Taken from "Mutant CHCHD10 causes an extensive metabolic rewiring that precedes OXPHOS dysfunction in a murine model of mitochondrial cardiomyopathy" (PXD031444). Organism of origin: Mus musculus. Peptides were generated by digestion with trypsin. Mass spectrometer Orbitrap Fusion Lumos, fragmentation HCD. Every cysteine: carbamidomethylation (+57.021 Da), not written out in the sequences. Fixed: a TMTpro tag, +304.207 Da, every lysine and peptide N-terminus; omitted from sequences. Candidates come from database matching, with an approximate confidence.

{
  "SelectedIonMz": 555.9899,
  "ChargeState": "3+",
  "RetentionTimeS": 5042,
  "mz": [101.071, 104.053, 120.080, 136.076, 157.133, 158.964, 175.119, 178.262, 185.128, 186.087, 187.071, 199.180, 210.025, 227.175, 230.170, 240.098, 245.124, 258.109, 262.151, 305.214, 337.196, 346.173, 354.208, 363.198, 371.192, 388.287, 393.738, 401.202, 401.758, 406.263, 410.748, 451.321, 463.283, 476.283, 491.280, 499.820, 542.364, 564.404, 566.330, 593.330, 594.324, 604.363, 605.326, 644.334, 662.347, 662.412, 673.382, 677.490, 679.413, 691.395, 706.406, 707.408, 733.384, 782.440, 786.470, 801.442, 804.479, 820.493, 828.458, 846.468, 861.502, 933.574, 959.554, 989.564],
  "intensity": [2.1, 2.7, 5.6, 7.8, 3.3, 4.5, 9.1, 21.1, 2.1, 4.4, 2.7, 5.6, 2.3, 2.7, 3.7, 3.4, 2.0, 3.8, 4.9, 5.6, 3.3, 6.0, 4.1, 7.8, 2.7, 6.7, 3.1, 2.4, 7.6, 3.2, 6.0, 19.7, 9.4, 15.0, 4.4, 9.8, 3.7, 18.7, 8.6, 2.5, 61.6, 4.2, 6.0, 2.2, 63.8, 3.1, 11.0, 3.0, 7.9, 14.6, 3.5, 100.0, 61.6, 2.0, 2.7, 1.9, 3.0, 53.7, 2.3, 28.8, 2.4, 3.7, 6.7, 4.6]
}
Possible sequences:
1. TGMILLAGEITSR 0.99
Molecular formula: C66[13C]7H129N17[15N]2O22S; Precursor error: +1.4 ppm; Cleavages seen: 12 of 12; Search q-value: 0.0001; Organism: Mus musculus; Neutral mass: 1664.948 Da
Peak assignments:
104.05 → imm. M
157.13 → int(LA-28)
175.12 → y1
185.13 → int(LA)
187.07 → int(GE)
199.18 → int(IL-28)
227.18 → int(IL)
240.10 → int(AGE-18)
245.12 → y2-17
258.11 → int(AGE)
262.15 → y2
305.21 → tag ion
346.17 → y3-17
363.20 → y3
371.19 → int(LAGE)
401.20 → int(GEIT)
406.26 → b1
463.28 → b2
476.28 → y4
566.33 → a3
594.32 → b3
605.33 → y5
644.33 → y6-18
662.35 → y6
679.41 → a4
707.41 → b4
733.38 → y7
820.49 → b5
828.46 → y8-18
846.47 → y8
933.57 → b6
959.55 → y9
Probable co-eluting peptide: GELSIGQLLK, charge 3, m/z 556.02; its peaks: y1 451.32, b2 491.28, y2 564.40, b3 604.36, y3 677.49, b4 691.40, b5 804.48, b6 861.50, b7 989.56